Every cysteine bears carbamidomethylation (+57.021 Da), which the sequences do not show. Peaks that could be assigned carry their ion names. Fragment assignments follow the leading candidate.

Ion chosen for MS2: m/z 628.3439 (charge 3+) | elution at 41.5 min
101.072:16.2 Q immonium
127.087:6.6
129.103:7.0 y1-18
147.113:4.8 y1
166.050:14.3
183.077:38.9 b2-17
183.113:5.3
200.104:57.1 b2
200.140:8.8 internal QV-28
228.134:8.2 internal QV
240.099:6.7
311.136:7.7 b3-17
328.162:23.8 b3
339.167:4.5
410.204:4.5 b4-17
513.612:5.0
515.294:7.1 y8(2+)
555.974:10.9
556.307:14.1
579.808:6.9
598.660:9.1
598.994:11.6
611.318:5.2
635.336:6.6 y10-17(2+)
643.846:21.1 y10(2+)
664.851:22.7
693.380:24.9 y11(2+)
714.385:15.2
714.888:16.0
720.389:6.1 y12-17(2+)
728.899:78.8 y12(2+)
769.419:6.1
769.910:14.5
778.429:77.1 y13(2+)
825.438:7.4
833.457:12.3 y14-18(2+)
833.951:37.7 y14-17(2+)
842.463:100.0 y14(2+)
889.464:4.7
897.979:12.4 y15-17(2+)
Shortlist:
1) AQQVAVQEQEIARREK (99%)
Elemental formula: C78H135N27O27
Mass error: +4.1 ppm
Share of listed intensity explained: 75%
Bonds covered: 7 of 15
Source protein: Flotillin-1 (FLOT1, O75955)
Location: 262-277
Protein's organism: Homo sapiens
Observed mass: 1882.010 Da

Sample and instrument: This sample is of Homo sapiens origin. Proteins were proteolysed with trypsin. Precursor fragmentation: HCD.